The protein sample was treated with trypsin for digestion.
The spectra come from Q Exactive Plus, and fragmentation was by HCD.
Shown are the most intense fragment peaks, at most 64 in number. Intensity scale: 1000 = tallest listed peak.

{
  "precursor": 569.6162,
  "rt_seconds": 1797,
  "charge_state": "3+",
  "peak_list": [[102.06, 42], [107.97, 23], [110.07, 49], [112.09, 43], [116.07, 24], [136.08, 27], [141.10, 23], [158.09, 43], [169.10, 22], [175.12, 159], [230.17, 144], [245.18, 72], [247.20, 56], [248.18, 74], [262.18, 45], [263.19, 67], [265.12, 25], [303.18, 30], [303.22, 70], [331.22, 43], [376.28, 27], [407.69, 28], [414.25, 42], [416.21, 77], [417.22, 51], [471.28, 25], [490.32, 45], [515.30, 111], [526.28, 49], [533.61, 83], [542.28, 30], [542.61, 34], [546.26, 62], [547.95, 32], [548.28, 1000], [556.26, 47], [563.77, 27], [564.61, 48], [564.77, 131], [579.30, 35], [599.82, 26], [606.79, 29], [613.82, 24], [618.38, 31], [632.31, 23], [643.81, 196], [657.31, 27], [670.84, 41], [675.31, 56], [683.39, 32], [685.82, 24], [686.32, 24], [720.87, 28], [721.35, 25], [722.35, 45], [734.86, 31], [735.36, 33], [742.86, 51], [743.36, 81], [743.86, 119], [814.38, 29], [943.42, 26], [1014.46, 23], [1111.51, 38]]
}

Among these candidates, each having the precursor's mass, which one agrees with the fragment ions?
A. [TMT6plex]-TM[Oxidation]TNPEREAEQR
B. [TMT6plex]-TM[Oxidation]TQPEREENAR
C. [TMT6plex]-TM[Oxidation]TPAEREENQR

C.

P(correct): 0.99
Explained peaks: 175.12 = y1 | 303.18 = y2 | 417.22 = y3 | 546.26 = y4 | 675.31 = y5 | 416.21 = y6++ | 564.77 = y9++ | 331.22 = b1 | 579.30 = b3 | 158.09 = y1-NH3 | 814.38 = y6-NH3 | 407.69 = y6-NH3++ | 943.42 = y7-NH3 | 1014.46 = y8-NH3 | 1111.51 = y9-NH3 | 556.26 = y9-NH3++ | 606.79 = y10-NH3++ | 414.25 = b2-CH4SO | 515.30 = b3-CH4SO | 683.39 = b5-CH4SO | 303.22 = a1 | 548.28 = precursor-CH4SO+++ | 102.06 = imm(E) | 112.09 = imm(R-NH3) | 230.17 = whole tag